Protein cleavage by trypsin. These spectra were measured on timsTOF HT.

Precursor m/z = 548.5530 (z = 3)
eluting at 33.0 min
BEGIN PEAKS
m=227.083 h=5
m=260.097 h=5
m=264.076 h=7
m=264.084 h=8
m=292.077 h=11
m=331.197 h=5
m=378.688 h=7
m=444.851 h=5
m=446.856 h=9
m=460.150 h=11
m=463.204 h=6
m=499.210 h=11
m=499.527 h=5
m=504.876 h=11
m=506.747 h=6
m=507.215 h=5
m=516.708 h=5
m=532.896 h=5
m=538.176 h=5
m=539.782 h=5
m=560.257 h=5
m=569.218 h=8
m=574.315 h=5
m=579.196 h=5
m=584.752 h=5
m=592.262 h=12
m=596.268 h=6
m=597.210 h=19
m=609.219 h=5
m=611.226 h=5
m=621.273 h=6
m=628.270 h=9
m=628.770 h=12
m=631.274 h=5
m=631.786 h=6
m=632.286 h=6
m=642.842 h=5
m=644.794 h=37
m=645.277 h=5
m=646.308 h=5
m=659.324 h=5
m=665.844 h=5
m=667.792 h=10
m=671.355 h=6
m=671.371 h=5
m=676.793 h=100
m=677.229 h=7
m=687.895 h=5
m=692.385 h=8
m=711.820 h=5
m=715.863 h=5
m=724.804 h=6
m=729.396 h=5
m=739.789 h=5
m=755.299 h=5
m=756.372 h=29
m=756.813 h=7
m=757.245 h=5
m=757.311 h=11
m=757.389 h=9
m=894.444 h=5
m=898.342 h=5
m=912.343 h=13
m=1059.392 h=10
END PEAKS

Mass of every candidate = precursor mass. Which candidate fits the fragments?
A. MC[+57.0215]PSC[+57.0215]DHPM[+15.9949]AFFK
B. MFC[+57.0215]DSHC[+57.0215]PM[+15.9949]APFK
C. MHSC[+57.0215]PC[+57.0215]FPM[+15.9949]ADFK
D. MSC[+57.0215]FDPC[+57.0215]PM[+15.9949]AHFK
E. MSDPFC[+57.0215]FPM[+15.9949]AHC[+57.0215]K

MC[+57.0215]PSC[+57.0215]DHPM[+15.9949]AFFK, labeled A. Looking at matched b and y ions, we get 8 for A, 1 for B, 1 for C, 1 for D and 1 for E.

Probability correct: 98%
Annotation:
a2: 264.084
b2: 292.077
y6++: 378.688
PSC[+57.0215]D internal: 460.150
PM[+15.9949]AF internal: 463.204
y12+++: 504.876
y9++: 584.752
y10-CH4SO++: 596.268
PSC[+57.0215]DH internal: 597.210
y10++: 628.270
y10++ isotope: 628.770
y11-CH4SO++: 644.794
y5: 659.324
y11-H2O++: 667.792
y11++: 676.793
y12-CH4SO++: 724.804
y6: 756.372
y12++: 756.813
y12++ isotope: 757.311